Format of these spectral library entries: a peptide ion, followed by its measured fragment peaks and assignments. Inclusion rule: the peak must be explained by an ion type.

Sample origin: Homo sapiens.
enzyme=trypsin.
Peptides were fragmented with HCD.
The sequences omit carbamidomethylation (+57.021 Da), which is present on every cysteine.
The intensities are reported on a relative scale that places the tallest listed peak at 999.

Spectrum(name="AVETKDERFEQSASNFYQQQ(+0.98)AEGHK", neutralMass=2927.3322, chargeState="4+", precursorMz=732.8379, moz=[110.071,120.081,129.102,136.075,143.118,147.112,171.112,181.096,195.087,231.096,292.128,300.154,323.180,341.190,391.174,454.712,455.207,470.234,541.271,545.250,644.321,652.298,670.313,701.827,710.832,728.587,737.346,746.353,762.337,780.357,780.866,781.348,789.870,798.370,837.889,838.386,846.890,853.870,877.061,908.413,909.404,911.420,911.916,920.078,920.424,926.428,993.451,1001.956,1065.981,1089.493], h=[47,640,58,999,347,51,233,42,45,47,62,38,40,212,56,55,134,147,324,119,162,119,456,95,89,41,53,189,135,53,160,412,193,506,249,301,972,93,94,135,441,150,225,42,716,477,40,127,129,260], annotation=["immonium H","immonium F","y1-H2O","immonium Y","a2","y1","b2","y5+++","GH internal","ET internal","YQ internal","b3","y3-H2O","y3","y7-NH3++","y8-H2O++","y8-NH3++","y4","y5","y9++","b6","y6-H2O","y6","b12-H2O++","b12++","prec-NH3++++","b13-H2O++","b13++","y19+++","y7-H2O","b14-H2O++","y7-NH3","b14++","y7","b15-H2O++","b15-H2O++ isotope","b15++","y15-NH3++","y22+++","y8-H2O","y8-NH3","b16-H2O++","b16-NH3++","y23+++","b16++","y8","b17-NH3++","b17++","b18++","y9"])
Reliability: secure

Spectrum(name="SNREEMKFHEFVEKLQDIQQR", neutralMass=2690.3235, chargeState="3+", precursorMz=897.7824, moz=[110.072,175.119,303.178,358.184,431.237,502.736,514.798,544.321,580.267,616.268,644.790,659.350,702.384,718.325,747.299,766.906,767.858,787.407,832.380,835.448,875.406,891.766,892.110,900.492,908.971,943.960,952.975,1016.993,1022.463,1028.583,1038.536,1074.512,1075.015,1131.051,1157.630,1159.550,1195.089,1256.694,1288.568,1403.772,1532.809], h=[180,283,160,112,263,101,195,906,356,219,575,366,187,633,154,106,854,776,675,167,381,206,933,999,139,253,402,205,188,535,104,556,831,114,707,206,92,337,136,254,146], annotation=["immonium H","y1","y2","b3","y3","b8-H2O++","y8++","y4","b9++","b5","b10++","y5","y11++","b11++","b6","y12++","b12++","y6","b13++","y13++","b7","prec-H2O+++","prec-NH3+++","y7","y14++","b15-H2O++","b15++","b16++","b8","y8","y16++","b17++","b17++ isotope","b18++","y9","b9","b19++","y10","b10","y11","y12"])
Reliability: secure